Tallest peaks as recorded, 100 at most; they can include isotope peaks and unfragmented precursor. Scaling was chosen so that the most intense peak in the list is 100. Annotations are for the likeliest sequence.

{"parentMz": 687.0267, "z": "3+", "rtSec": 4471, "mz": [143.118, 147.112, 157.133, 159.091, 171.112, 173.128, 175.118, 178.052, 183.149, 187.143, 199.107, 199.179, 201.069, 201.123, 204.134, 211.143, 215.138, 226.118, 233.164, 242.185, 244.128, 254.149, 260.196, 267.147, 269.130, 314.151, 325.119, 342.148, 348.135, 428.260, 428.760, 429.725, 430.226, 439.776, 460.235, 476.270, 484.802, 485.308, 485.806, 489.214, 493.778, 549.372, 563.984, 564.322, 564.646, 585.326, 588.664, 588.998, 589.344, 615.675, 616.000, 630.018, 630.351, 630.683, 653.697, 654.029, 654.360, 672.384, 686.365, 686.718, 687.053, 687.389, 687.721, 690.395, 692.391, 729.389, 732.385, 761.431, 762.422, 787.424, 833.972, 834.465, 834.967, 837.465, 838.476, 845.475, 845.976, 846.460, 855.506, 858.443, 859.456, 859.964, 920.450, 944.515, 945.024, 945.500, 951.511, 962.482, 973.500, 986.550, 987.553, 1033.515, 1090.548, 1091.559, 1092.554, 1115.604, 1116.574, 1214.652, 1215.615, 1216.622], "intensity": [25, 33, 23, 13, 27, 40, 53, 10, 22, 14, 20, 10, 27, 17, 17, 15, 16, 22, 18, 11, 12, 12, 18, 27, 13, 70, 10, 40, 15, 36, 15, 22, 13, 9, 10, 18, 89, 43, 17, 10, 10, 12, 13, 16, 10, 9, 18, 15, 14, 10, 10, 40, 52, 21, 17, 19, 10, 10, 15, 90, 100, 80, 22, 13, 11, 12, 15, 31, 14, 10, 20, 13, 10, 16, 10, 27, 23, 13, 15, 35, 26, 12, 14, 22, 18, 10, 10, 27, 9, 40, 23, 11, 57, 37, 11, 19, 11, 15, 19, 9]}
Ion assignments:
y1	147.11
y2-H2O	242.19
y2	260.20
a2	314.15
b2	342.15
y4	476.27
b3	489.21
y9 2+	493.78
y5	589.34
y6-H2O	672.38
y6	690.40
y13 2+	729.39
y7	761.43
y16 2+	973.50
y9	986.55
y9 M+1	987.55
y10	1115.60
y11	1214.65
Top candidate: LC[Nethylmaleimide]FLDKVEPQATISEIK - 90%
Mods: N-ethylmaleimide on C2; Monoisotopic mass: 2058.0707 Da; Backbone bonds with an ion: 13 of 16; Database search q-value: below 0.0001

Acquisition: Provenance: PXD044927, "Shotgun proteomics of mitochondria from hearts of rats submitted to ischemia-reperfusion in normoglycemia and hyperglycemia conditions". The sample analysed here came from Rattus norvegicus. Digestion enzyme: trypsin. The instrument in this experiment was Q Exactive HF.